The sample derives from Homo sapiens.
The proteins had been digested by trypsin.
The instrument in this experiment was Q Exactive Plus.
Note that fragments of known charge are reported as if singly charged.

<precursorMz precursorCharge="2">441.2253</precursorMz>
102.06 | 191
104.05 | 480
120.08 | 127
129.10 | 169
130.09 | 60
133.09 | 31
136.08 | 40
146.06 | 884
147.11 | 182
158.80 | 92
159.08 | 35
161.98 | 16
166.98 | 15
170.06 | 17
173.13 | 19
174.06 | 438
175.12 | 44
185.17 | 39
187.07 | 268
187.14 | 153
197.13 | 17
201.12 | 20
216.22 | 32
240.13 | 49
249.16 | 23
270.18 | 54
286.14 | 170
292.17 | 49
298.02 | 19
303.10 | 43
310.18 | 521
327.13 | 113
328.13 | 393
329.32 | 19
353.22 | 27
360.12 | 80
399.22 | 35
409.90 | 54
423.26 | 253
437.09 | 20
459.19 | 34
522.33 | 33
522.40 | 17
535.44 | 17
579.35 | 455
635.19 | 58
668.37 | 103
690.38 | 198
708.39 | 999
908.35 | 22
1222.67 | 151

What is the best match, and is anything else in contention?
[Acetyl]-MEGVLYK [high]

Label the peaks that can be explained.
102.06 = imm. E, 104.05 = imm. M, 129.10 = y(1)-H2O, 130.09 = y(1)-NH3, 136.08 = imm. Y, 146.06 = a(1), 147.11 = y(1), 159.08 = internal EG-CO, 174.06 = b(1), 187.07 = internal EG, 270.18 = internal GVL, 286.14 = internal EGV, 292.17 = y(2)-H2O, 303.10 = b(2), 310.18 = y(2), 360.12 = b(3), 399.22 = internal EGVL, 423.26 = y(3), 459.19 = b(4), 522.33 = y(4), 579.35 = y(5), 690.38 = y(6)-H2O, 708.39 = y(6)

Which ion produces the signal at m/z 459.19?
m/z 459.19 is labelled b(4), which refers to the first 4 residues (MEGV), charge 1+.

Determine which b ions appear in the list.
b1, b2, b3 and b4.

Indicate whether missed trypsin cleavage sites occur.
No.